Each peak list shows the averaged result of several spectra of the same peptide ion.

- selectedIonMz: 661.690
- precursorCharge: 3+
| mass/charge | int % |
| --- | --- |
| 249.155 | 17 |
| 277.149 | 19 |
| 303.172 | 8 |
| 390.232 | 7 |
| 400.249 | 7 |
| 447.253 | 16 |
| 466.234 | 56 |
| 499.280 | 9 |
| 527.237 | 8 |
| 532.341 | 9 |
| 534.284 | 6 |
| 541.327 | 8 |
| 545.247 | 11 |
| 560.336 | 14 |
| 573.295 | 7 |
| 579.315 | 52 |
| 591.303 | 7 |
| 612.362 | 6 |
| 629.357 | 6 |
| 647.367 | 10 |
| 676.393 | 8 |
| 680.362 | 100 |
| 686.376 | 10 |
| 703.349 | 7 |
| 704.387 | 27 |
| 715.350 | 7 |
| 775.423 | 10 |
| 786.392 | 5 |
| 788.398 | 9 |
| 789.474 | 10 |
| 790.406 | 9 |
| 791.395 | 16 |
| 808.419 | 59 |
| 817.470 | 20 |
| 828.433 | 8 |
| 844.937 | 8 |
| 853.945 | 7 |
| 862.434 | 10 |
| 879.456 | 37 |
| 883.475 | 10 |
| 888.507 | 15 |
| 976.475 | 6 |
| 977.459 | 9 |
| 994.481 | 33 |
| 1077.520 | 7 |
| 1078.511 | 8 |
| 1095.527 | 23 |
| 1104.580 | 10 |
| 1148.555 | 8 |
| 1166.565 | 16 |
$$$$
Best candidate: LYIGLSGLATDAQTLYQR [99%]
PTMs: none
Calculated monoisotopic mass: 1982.0473 Da
Share of listed intensity explained: 86%
Bond coverage: 15 of 17
Annotation: 249.155 [a2], 277.149 [b2], 303.172 [y2], 390.232 [b3], 447.253 [b4], 466.234 [y3], 532.341 [a5], 560.336 [b5], 579.315 [y4], 629.357 [b6-H2O], 647.367 [b6], 676.393 [a7], 680.362 [y5], 686.376 [b7-H2O], 703.349 [y13-H2O^2], 704.387 [b7], 788.398 [y15-H2O^2], 789.474 [a8], 790.406 [y6-H2O], 791.395 [y6-NH3], 808.419 [y6], 817.470 [b8], 844.937 [y16-H2O^2], 853.945 [y16^2], 862.434 [y7-NH3], 879.456 [y7], 888.507 [b9], 976.475 [y8-H2O], 977.459 [y8-NH3], 994.481 [y8], 1077.520 [y9-H2O], 1078.511 [y9-H2O iso1], 1095.527 [y9], 1104.580 [b11], 1148.555 [y10-H2O], 1166.565 [y10]

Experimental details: The sample material stems from Zea mays. Fragmentation | CID.